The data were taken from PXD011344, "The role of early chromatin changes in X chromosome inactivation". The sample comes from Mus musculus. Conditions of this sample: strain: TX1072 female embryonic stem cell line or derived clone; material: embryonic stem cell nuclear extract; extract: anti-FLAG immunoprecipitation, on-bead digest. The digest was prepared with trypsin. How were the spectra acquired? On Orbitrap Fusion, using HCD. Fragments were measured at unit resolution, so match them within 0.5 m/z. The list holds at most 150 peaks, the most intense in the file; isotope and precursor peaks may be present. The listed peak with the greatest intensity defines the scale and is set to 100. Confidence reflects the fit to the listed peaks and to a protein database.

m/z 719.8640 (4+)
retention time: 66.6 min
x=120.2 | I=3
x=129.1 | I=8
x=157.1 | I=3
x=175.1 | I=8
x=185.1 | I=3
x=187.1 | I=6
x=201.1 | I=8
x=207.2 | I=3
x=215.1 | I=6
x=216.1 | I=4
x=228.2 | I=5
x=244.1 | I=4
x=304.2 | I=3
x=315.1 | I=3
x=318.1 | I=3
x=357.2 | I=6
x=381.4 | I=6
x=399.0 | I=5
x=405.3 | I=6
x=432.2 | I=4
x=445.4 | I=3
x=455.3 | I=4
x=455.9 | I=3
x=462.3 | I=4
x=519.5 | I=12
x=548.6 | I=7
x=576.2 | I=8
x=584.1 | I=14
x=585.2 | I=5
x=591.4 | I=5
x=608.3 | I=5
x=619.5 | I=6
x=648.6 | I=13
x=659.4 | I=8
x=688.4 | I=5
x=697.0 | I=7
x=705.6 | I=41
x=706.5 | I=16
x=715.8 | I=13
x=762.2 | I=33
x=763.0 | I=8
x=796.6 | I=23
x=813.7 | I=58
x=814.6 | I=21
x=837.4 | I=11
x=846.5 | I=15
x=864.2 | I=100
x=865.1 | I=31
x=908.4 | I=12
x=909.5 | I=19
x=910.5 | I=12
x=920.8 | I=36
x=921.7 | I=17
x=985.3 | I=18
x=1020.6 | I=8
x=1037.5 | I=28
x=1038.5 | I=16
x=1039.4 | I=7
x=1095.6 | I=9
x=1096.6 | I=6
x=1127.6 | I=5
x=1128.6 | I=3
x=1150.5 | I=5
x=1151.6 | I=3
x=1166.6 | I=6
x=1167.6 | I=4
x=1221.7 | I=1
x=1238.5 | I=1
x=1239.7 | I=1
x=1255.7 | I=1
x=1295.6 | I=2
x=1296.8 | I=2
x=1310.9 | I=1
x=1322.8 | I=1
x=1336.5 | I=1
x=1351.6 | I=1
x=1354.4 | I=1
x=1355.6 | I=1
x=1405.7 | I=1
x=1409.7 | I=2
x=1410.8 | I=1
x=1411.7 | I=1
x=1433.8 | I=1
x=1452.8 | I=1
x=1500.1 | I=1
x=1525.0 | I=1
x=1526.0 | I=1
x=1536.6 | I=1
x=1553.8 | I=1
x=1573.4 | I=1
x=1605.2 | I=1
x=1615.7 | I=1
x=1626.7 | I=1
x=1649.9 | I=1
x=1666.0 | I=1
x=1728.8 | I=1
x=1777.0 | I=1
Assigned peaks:
m/z 157.1: y1-H2O
m/z 175.1: y1
m/z 207.2: a2
m/z 304.2: y2
m/z 399.0: y6 2+
m/z 432.2: y3
m/z 445.4: b4-NH3
m/z 462.3: b4
m/z 519.5: b9 2+
m/z 548.6: y9 2+
m/z 584.1: y10 2+
m/z 591.4: b5
m/z 648.6: y11 2+
m/z 659.4: y5
m/z 688.4: b6-H2O
m/z 705.6: y12 2+
m/z 715.8: parent-H2O 4+
m/z 762.2: y13 2+
m/z 796.6: y6
m/z 813.7: y14 2+
m/z 837.4: b7
m/z 864.2: y15 2+
m/z 908.4: b8
m/z 909.5: y7
m/z 910.5: y7 iso1
m/z 920.8: y16 2+
m/z 985.3: y17 2+
m/z 1020.6: y18 2+
m/z 1037.5: b9
m/z 1038.5: b9 iso1
m/z 1095.6: y9
m/z 1096.6: y9 iso1
m/z 1150.5: b10
m/z 1151.6: b10 iso1
m/z 1295.6: y11
m/z 1296.8: y11 iso1
m/z 1409.7: y12
m/z 1410.8: y12 iso1
Sequences that fit: {"FSKVEDMAELTCLNEASVLHNLKER": "firm, 99%"}
PTMs: none; Calculated mass: 2875.4208 Da; Mass error: +2.1 ppm; Species: Mus musculus; Neutral mass: 2875.427 Da; Residues whose order the peaks leave open: F1-V4, D6-M7, S17-V18, N21-L22